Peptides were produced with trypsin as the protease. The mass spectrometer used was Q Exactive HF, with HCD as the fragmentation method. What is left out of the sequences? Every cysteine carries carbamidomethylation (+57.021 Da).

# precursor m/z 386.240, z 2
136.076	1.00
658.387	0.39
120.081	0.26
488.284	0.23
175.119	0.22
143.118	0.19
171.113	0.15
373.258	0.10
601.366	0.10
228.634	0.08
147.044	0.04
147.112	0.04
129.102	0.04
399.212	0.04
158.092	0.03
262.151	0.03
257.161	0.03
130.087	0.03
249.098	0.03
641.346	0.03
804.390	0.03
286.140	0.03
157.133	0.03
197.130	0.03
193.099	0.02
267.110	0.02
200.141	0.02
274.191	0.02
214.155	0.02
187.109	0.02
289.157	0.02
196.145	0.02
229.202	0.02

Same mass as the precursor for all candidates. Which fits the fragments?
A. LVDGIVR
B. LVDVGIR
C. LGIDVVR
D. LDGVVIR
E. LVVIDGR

Final answer: C, LGIDVVR.

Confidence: firm, 99%
Annotation: {"658.387": "y6", "488.284": "y4", "175.119": "y1", "143.118": "a2", "171.113": "b2", "373.258": "y3", "601.366": "y5", "158.092": "y1-NH3", "257.161": "y2-NH3", "286.140": "internal-GID", "274.191": "y2"}